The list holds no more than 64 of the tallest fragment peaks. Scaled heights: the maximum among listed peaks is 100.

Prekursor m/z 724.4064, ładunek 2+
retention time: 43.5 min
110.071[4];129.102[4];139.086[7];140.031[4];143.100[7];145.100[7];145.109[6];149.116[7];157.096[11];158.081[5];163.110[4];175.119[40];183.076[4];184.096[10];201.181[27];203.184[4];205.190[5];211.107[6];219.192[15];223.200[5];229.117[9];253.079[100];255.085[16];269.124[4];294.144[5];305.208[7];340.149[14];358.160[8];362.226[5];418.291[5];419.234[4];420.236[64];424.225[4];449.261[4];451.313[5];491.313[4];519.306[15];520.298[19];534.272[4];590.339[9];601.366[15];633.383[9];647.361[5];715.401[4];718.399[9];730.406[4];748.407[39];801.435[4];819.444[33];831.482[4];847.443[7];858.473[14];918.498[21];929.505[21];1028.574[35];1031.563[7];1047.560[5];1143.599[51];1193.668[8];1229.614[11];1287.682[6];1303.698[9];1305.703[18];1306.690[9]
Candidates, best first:
1) [+304.2054]-DVAGAEALLER, probability 99%
Mods: an iTRAQ 8-plex tag on the N-terminus
Monoisotopic mass: 1446.7985 Da
Precursor error: -0.2 ppm
Explained intensity: 37%
Bonds covered: 9 of 10
Protein: Spectrin alpha chain (C7M84_018870, A0A3R7LUE4)
Organism: Penaeus vannamei
Order not shown by the fragments: L9-E10
Fragment annotation:
  175.119 y1 +R
  601.366 y5
  730.406 y6 +E
  801.435 y7 +A
  858.473 y8 +G
  929.505 y9 +A
  1028.574 y10 +V
  420.236 b1 +[+304.2054]-D
  519.306 b2 +V
  590.339 b3 +A
  647.361 b4 +G
  718.399 b5 +A
  847.443 b6 +E
  918.498 b7 +A
  1031.563 b8 +L
  491.313 a2
  819.444 a6
  715.401 precursor-H2O 2+

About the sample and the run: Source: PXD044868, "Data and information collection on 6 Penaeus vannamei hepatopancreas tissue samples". The sample originates from Penaeus vannamei. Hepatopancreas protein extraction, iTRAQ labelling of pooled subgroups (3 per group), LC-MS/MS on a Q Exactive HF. Sample details: material: hepatopancreas; treatment: white spot syndrome virus infection; time: 12 h post infection. The sample was digested using trypsin. Instrument: Q Exactive HF.